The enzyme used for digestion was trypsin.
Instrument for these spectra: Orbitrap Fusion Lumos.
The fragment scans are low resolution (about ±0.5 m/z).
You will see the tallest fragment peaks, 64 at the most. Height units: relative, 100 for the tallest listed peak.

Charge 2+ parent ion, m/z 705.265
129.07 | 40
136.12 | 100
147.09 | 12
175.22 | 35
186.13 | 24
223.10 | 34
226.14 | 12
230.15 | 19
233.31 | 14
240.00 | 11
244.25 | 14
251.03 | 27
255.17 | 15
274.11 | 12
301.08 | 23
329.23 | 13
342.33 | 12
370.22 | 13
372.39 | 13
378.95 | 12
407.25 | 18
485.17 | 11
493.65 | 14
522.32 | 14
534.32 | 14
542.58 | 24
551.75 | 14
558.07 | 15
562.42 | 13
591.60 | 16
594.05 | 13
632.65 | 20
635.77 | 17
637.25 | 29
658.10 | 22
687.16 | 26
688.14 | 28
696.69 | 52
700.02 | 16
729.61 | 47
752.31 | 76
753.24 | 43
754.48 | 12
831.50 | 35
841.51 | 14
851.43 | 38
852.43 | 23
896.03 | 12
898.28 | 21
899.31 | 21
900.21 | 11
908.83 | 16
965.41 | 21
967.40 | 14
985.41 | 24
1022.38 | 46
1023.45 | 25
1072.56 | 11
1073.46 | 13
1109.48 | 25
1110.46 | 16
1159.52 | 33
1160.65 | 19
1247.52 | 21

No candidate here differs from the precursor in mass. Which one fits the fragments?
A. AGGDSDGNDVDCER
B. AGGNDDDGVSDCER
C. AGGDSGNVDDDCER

AGGDSGNVDDDCER, option C. Matched b and y fragment ions: 8 for A, 6 for B and 13 for C.

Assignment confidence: secure
Annotated peaks:
129.07,b2
175.22,y1
186.13,b3
301.08,b4
370.22,b5-18
407.25,y3
522.32,y4
637.25,y5
696.69,precursor-18^2+
752.31,y6
753.24,y6 isotope
851.43,y7
852.43,y7 isotope
965.41,y8
985.41,b11-18
1022.38,y9
1023.45,y9 isotope
1109.48,y10
1110.46,y10 isotope